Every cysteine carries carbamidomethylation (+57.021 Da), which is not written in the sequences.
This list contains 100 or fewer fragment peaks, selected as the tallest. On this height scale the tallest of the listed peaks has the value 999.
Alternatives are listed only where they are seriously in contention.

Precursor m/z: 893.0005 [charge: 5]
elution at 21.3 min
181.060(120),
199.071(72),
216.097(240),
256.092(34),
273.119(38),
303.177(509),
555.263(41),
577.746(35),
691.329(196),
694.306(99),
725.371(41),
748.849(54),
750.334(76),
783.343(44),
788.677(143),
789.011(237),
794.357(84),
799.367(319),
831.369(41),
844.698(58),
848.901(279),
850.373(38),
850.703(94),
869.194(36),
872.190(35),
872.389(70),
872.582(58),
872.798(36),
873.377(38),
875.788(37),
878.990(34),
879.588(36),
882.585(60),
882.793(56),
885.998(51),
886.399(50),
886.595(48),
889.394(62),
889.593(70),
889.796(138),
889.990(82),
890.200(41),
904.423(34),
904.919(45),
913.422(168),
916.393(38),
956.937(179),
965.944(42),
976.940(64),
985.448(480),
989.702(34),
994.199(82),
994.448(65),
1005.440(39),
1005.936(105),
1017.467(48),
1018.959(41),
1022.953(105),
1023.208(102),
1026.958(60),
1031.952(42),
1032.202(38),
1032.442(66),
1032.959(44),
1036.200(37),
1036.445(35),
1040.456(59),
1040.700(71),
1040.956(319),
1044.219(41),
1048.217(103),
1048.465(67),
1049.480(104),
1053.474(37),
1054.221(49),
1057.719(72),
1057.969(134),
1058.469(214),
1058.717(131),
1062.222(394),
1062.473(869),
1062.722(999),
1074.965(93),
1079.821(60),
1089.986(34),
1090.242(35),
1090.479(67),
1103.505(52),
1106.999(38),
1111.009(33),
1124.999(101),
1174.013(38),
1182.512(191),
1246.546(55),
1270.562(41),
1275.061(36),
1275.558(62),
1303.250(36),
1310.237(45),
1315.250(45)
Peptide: SQGTDNHREEAADNQRAEAPADQGSEVTDNQREEAVHDQR [90%]
Molecular formula: C174H274N64O75
Backbone bonds with an ion: 18 of 39
Protein: Coiled-coil domain-containing protein 8 (CCDC8, Q9H0W5)
Location: 377-416
Species: Homo sapiens
Precursor neutral mass: 4459.966 Da
Residues the ladder does not order: S1-Q2, T4-E10, A11-D13, N14-E18, P20-A21, N30-E34, A35-V36, H37-D38, Q39-R40
Matched peaks:
mz,ion
199.071,b2-NH3
216.097,b2
256.092,b3-NH3
273.119,b3
303.177,y2
555.263,y4
577.746,b10^2+
691.329,y11^2+
694.306,b19^3+
725.371,y6
748.849,y12^2+
750.334,b21^3+
788.677,b22^3+
789.011,b22^3+ isotope
794.357,y21^3+
799.367,y13^2+
831.369,b23^3+
848.901,y14^2+
850.373,b24^3+
850.703,b24^3+ isotope
889.394,precursor-H2O^5+
889.593,precursor-NH3^5+
889.796,precursor-NH3^5+ isotope
889.990,precursor-NH3^5+ 2nd isotope
904.423,y15-H2O^2+
904.919,y15-NH3^2+
913.422,y15^2+
956.937,y16^2+
976.940,y17-NH3^2+
985.448,y17^2+
1005.440,b18^2+
1017.467,y27^3+
1031.952,b19-H2O^2+
1032.442,b19-NH3^2+
1040.956,b19^2+
1049.480,y18^2+
1106.999,y19^2+
1124.999,b21^2+
1174.013,b22-NH3^2+
1182.512,b22^2+
1246.546,b23^2+
1275.061,b24^2+
1275.558,b24^2+ isotope

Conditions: Sample: Homo sapiens. The sample: clinical group: histologically normal; time: fetal; material: heart; extract: basic reversed-phase peptide fractionation; method: basic reversed-phase fractionation, LTQ Orbitrap Elite; fraction: 19. Proteins were subjected to digestion with trypsin. Note that fragmentation was by HCD.